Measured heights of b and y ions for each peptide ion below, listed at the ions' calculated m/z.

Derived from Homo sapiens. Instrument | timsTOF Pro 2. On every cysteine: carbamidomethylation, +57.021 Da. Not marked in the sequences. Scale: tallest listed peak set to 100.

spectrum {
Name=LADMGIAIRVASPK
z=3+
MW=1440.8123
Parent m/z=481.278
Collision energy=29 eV
         m/z    Intensity   assignment
======================================
     244.166           30           y2
     331.198           64           y3
     385.748           69         y7^2
     402.235           53           y4
     506.319           68        y10^2
     571.839           81        y11^2
     629.353           42        y12^2
     657.404           40           y6
     664.871          100        y13^2
     770.488           42           y7
     841.525           12           y8
     954.609           33           y9
    1011.631           30          y10
    1142.671           69          y11
}

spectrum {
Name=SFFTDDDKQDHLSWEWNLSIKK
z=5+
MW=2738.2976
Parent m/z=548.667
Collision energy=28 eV
         m/z    Intensity   assignment
======================================
     275.208          100           y2
     388.292           63           y3
     475.324           45           y4
     588.408           55           y5
     598.251           38           b5
     702.451           49           y6
     861.873           77        b14^2
     888.530           41           y7
    1017.573           46           y8
}

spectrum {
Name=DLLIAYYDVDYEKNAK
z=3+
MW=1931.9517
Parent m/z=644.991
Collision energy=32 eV
         m/z    Intensity   assignment
======================================
     229.118           32           b2
     332.193           33           y3
     342.202           96           b3
     376.701           43         y6^2
     455.286           21           b4
     460.288           35           y4
     589.330           21           y5
     622.793           92        y10^2
     704.325          100        y11^2
     739.844           99        y12^2
     752.394           71           y6
     796.386           86        y13^2
     852.928           39        y14^2
     867.421           22           y7
     966.489           28           y8
     967.477           21           b8
    1081.516           19           y9
    1244.579           15          y10
    1407.643           34          y11
    1478.680           16          y12
}

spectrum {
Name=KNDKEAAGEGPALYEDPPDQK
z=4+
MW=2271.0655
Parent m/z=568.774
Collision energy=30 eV
         m/z    Intensity   assignment
======================================
     292.656           54         y5^2
     390.198           38           y3
     486.267           39           b4
     487.251           56           y4
     500.738           39        b10^2
     549.265           12        b11^2
     584.304           93           y5
     584.783          100        b12^2
     588.283           20        y10^2
     615.310           31           b5
     641.325          100        b13^2
     686.347           41           b6
     699.331           22           y6
     787.378           44        b15^2
     828.373           68           y7
     844.892           55        b16^2
     991.437           59           y8
    1000.469           54          b10
    1168.559           24          b12
    1281.643           28          b13
}

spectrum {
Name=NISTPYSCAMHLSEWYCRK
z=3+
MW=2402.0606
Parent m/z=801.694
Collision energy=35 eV
         m/z    Intensity   assignment
======================================
     228.134           69           b2
     303.214           21           y2
     315.166           44           b3
     406.697           50         y5^2
     416.214           38           b4
     626.308           36           y4
     994.430           44           b9
     994.434           68        y15^2
    1028.462           47           y7
    1044.958           44        y16^2
    1088.474          100        y17^2
    1480.682           16          y11
}